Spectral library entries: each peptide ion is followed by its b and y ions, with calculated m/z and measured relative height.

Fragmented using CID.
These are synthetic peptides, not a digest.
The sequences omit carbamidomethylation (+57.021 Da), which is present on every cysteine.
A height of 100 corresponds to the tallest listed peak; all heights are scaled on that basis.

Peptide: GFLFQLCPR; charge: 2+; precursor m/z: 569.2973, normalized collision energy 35
175.119	3	y1
205.097	10	b2
272.172	46	y2
273.147	10	y4^2+
318.181	30	b3
337.176	1	y5^2+
410.710	15	y6^2+
432.202	100	y3
465.250	20	b4
467.252	52	y7^2+
540.787	8	y8^2+
545.286	55	y4
593.308	19	b5
673.345	53	y5
706.392	71	b6
820.413	67	y6
866.423	51	b7
933.497	8	y7
963.476	2	b8

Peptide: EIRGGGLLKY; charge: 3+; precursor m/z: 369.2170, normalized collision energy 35
182.081	6	y1
200.121	1	b3^2+
212.134	15	y3^2+
228.632	1	b4^2+
243.134	1	b2
257.143	1	b5^2+
285.653	1	b6^2+
297.186	4	y5^2+
310.176	10	y2
342.195	1	b7^2+
354.208	1	y7^2+
398.737	1	b8^2+
399.235	1	b3
423.260	100	y3
432.259	2	y8^2+
456.257	1	b4
462.785	1	b9^2+
488.801	1	y9^2+
513.278	1	b5
536.344	6	y4
570.299	1	b6
593.366	2	y5
650.387	1	y6
683.383	1	b7
707.409	1	y7
796.468	1	b8

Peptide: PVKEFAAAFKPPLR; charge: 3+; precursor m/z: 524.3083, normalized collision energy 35
163.115	1	b3^2+
175.119	2	y1
193.132	1	y3^2+
197.128	4	b2
241.658	4	y4^2+
288.203	1	y2
301.171	1	b5^2+
305.705	1	y5^2+
325.223	2	b3
372.208	1	b7^2+
379.240	2	y6^2+
385.256	3	y3
407.727	1	b8^2+
414.758	2	y7^2+
450.277	3	y8^2+
454.266	4	b4
481.261	3	b9^2+
482.309	43	y4
485.795	2	y9^2+
545.308	5	b10^2+
559.329	12	y10^2+
601.334	2	b5
610.404	6	y5
623.851	32	y11^2+
642.361	1	b12^2+
672.372	3	b6
687.898	100	y12^2+
698.903	2	b13^2+
737.432	15	y13^2+
743.409	4	b7
757.472	5	y6
814.446	5	b8
828.509	2	y7
899.546	1	y8
961.514	9	b9
970.583	1	y9
1089.609	1	b10
1117.652	1	y10
1246.694	1	y11